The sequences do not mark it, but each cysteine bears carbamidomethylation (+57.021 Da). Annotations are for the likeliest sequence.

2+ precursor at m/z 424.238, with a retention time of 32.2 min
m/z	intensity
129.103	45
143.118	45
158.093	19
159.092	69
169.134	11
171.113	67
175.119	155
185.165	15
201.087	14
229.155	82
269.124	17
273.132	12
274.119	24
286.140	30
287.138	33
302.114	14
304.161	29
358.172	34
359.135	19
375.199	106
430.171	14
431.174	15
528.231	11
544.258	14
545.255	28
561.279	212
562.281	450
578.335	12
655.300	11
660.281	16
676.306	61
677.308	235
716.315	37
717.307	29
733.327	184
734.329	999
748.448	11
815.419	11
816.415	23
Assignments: 175.119 (y1 +R), 304.161 (y2 +E), 158.093 (y1-NH3), 287.138 (y2-NH3)
Putative peptide: M[+15.9949]LIIGER, 0.90
Modifications: oxidation on M1; Elemental formula: C36H66N10O11S; Calculated monoisotopic mass: 846.4633 Da; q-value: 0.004
Probable co-eluting peptide: IGDWAER, charge 2, m/z 423.71; its peaks: 171.113 (b2), 286.140 (b3), 375.199 (y3), 561.279 (y4), 676.306 (y5), 733.327 (y6)

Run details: The material is from Moorella thermoacetica ATCC 39073. Recorded for this sample: strain: ATCC 39073. The proteins were cleaved with trypsin. Peptides were fragmented with HCD and the spectra were recorded on Orbitrap Fusion Lumos.